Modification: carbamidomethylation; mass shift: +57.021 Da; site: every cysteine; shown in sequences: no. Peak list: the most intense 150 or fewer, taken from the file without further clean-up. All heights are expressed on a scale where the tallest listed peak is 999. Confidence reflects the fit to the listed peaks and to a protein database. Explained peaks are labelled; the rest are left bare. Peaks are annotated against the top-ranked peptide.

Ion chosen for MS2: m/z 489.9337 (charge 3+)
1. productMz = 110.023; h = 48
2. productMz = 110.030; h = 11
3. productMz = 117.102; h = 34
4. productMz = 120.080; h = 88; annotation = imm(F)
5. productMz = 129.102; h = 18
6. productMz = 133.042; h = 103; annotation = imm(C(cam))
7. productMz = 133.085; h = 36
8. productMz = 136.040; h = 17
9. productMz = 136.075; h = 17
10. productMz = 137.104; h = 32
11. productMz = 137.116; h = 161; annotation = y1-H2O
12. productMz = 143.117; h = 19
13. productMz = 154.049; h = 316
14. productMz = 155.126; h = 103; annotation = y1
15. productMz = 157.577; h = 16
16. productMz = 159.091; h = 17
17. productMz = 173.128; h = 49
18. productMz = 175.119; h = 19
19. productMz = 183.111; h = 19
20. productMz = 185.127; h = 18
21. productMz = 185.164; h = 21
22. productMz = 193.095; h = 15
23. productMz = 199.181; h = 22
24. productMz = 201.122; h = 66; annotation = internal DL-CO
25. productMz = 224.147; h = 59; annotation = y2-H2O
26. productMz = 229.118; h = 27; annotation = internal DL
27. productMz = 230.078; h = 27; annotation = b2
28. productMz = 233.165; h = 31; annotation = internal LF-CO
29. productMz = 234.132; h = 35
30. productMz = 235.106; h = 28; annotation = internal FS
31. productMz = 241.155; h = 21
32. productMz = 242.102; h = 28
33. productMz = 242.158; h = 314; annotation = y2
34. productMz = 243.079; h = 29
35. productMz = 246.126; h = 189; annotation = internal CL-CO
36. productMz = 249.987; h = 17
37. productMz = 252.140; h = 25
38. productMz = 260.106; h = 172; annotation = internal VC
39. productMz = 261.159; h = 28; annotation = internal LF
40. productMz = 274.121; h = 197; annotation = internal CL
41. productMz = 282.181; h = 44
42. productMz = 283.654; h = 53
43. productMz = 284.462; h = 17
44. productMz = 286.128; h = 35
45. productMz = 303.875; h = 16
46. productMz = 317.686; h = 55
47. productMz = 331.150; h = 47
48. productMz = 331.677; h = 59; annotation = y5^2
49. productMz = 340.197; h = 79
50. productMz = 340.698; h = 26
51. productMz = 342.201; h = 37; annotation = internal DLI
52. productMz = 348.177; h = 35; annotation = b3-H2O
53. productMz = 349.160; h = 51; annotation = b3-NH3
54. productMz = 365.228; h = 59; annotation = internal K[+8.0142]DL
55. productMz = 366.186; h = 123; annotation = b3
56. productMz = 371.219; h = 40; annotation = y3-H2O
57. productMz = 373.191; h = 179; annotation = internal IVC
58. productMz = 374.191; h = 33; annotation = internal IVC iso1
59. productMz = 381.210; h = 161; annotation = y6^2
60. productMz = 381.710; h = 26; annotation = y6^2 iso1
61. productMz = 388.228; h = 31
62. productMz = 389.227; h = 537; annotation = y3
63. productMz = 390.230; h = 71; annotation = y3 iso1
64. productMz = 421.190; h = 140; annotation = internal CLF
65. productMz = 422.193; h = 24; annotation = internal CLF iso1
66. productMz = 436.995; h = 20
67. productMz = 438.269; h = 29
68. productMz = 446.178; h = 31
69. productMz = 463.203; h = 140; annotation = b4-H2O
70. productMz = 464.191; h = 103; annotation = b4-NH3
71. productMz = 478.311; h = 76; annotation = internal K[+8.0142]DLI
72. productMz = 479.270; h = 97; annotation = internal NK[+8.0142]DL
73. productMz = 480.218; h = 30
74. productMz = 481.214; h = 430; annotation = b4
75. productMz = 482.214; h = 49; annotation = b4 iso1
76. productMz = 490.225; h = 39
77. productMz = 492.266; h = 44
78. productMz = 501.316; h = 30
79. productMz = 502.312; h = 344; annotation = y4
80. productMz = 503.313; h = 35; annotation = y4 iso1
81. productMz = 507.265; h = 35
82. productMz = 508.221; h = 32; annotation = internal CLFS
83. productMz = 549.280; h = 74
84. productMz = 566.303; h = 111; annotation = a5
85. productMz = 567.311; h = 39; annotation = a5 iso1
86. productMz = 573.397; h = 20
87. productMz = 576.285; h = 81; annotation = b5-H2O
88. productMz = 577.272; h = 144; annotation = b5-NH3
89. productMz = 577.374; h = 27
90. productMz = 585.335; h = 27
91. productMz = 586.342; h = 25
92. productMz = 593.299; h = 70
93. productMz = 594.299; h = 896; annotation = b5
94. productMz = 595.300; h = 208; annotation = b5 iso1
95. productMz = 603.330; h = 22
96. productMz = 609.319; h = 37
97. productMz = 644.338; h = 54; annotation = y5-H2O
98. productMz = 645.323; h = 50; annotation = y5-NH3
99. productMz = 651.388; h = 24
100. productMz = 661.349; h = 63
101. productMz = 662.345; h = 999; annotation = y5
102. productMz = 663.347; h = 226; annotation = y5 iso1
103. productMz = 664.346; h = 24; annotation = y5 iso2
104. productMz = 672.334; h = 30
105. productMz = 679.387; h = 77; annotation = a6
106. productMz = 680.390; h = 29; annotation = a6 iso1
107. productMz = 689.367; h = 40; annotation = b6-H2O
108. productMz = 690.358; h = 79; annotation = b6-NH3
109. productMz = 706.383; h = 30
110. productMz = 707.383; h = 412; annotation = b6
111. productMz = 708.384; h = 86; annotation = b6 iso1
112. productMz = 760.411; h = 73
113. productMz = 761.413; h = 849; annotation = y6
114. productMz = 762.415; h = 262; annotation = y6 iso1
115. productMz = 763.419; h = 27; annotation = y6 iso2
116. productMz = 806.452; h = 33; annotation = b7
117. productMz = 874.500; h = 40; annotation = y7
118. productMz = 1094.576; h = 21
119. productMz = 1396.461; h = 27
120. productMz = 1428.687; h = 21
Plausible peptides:
* DNK[+8.0142]DLIVCLFSK[+8.0142] (confident)
Modifications: a heavy SILAC label on K3 and a heavy SILAC label on K12
Molecular formula: C52[13C]12H106N12[15N]4O20S
Mass error: +1.3 ppm
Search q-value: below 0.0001
Protein match: Unconventional myosin-Id (MYO1D, O94832)
Location: 923-934
Organism: Homo sapiens

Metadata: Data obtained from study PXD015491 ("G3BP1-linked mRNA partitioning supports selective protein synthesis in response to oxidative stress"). Sample: Homo sapiens. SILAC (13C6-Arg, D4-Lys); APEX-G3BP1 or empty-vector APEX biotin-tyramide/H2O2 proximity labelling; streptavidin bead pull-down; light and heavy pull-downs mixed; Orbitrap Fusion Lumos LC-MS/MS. Sample details: strain: PC-3; material: cells; extract: streptavidin pull-down of APEX-biotinylated proteins; silac mix: light empty-vector APEX control and heavy APEX-G3BP1. Proteins were cut into peptides with trypsin. The spectra come from Orbitrap Fusion Lumos, and fragmentation was by HCD.